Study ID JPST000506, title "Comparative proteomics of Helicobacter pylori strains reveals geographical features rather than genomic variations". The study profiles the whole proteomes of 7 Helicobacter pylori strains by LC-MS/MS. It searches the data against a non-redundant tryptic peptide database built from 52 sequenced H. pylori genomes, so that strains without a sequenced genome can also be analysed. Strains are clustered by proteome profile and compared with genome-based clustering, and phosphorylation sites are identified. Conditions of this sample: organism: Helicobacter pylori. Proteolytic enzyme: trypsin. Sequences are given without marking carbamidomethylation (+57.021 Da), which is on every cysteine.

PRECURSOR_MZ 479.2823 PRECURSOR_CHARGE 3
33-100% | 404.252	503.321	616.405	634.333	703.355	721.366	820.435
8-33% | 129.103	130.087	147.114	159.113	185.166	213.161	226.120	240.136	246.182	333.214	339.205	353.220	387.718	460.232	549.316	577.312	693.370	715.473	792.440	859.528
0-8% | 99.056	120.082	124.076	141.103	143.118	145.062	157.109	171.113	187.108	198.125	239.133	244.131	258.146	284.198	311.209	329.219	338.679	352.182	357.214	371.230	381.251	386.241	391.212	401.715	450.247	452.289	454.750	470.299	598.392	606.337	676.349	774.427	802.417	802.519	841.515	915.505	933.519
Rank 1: RYASVGSVIVASVK
Probability: 0.99
Modifications: none | Elemental formula: C64H110N18O19 | Precursor error: +3.9 ppm | Intensity explained: 89% | Cleavages seen: 10 of 13 | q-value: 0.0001 | Source protein: Large ribosomal subunit protein uL14 (rplN, P56039) | Protein positions: 31-44 | Order not fixed by the main ion series: R1-A3, S4-V5
Fragment matches:
147.11 → y1
246.18 → y2
333.21 → y3
404.25 → y4
503.32 → y5
616.41 → y6
715.47 → y7
859.53 → y9
391.21 → b3
577.31 → b5
634.33 → b6
721.37 → b7
820.44 → b8
933.52 → b9
129.10 → y1-H2O
130.09 → y1-NH3
386.24 → y4-H2O
598.39 → y6-H2O
841.52 → y9-H2O
460.23 → b4-H2O
703.36 → b7-H2O
352.18 → b7-H2O 2+
802.42 → b8-H2O
401.72 → b8-H2O 2+
915.51 → b9-H2O
549.32 → a5
606.34 → a6
693.37 → a7
792.44 → a8
143.12 → VA-CO internal
145.06 → GS internal
159.11 → SV-CO internal
171.11 → VA internal
185.17 → VI-CO internal
187.11 → SV internal
213.16 → VI internal
226.12 → SVG-H2O internal
240.14 → ASV-H2O internal
244.13 → SVG internal
258.15 → ASV internal
284.20 → IVA internal
357.21 → GSVI internal
371.23 → IVAS internal